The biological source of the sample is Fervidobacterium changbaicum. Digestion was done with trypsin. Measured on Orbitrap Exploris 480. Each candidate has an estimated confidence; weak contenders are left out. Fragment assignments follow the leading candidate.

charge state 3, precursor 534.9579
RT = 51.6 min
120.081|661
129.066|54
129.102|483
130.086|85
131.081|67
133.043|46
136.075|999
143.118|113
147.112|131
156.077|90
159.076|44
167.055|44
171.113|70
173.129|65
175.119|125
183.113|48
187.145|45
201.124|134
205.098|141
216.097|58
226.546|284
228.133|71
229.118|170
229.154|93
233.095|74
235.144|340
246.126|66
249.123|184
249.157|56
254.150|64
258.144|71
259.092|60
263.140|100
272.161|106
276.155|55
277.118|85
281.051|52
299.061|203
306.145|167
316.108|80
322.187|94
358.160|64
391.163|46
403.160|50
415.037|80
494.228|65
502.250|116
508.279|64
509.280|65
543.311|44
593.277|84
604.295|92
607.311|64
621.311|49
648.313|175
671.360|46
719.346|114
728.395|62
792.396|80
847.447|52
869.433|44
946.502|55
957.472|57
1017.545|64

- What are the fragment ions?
  F immonium: 120.081
a(2): 131.081
b(2): 159.076
y(1): 175.119
b(3)-H2O: 254.150
b(3): 272.161
y(4): 494.228
y(10)++: 509.280
y(6): 648.313
y(7): 719.346
y(8): 847.447
y(9): 946.502
y(10): 1017.545

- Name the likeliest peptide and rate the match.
  GTLNTVAVKAPGFGDR (99%)